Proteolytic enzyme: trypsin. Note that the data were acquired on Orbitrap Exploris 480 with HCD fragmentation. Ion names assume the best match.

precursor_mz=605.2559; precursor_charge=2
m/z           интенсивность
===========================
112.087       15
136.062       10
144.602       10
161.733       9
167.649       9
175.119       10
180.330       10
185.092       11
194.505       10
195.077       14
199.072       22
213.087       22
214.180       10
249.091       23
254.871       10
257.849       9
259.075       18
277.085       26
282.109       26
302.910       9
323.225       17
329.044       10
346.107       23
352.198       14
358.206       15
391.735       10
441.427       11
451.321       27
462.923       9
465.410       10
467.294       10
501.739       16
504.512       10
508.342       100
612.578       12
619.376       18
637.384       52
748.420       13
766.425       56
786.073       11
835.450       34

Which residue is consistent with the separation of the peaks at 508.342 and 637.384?
The observed gap, 129.042, agrees with the residue mass of glutamate (E), 129.043.

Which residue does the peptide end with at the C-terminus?
Residue: lysine (K).

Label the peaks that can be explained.
y1 (451.321) | y2 (508.342) | y3 (637.384) | y4 (766.425) | b2 (277.085) | y3-18 (619.376) | y4-18 (748.420) | y5-98 (835.450) | b2-64 (213.087) | b2-18 (259.075) | b3-98 (346.107) | a2 (249.091)

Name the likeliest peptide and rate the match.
{"(ac)-M(ox)SS(ph)EEGK(tmtpro)": "85%", "(ac)-M(ox)S(ph)SEEGK(tmtpro)": "10%"}
The doubt is over which residue is modified.

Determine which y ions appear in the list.
y1, y2, y3 and y4.

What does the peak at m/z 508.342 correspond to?
mz=508.342; ion=y2; description=the last 2 residues (GK), charge 1+

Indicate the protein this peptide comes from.
RNA-binding protein 3 (RBM3, P98179), residues 1 to 7.